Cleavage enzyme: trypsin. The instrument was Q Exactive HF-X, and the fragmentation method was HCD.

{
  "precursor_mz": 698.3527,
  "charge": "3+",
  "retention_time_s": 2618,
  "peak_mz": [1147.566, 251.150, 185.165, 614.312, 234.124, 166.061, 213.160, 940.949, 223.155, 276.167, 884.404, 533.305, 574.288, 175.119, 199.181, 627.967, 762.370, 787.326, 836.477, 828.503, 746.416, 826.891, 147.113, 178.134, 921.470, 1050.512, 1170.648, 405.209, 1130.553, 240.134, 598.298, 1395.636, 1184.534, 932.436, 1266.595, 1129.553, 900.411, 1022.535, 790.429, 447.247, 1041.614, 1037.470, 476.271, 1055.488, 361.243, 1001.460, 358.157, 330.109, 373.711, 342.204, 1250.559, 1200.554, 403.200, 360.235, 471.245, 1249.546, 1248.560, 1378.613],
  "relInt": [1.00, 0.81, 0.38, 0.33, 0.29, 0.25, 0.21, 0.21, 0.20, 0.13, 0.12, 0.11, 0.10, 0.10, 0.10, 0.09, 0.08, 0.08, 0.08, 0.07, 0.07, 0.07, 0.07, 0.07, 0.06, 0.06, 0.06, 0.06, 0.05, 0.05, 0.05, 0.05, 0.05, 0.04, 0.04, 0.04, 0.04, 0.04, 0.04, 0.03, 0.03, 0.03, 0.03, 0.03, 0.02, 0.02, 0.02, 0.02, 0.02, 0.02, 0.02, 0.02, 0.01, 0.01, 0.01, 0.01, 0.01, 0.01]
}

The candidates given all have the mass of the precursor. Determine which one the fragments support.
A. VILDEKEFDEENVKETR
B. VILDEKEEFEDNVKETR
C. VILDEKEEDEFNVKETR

VILDEKEEDEFNVKETR (C).

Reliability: secure
What each peak is:
175.119 y1
185.165 a2
213.160 b2
276.167 y2
342.204 internal-ILD
373.711 y6^2
405.209 y3
447.247 y7^2
471.245 internal-ILDE
533.305 y4
746.416 y6
762.370 y12^2
826.891 y13^2
884.404 y14^2
932.436 y15-NH3^2
940.949 y15^2
1022.535 y8
1200.554 b10
1266.595 y10
1378.613 y11-NH3
1395.636 y11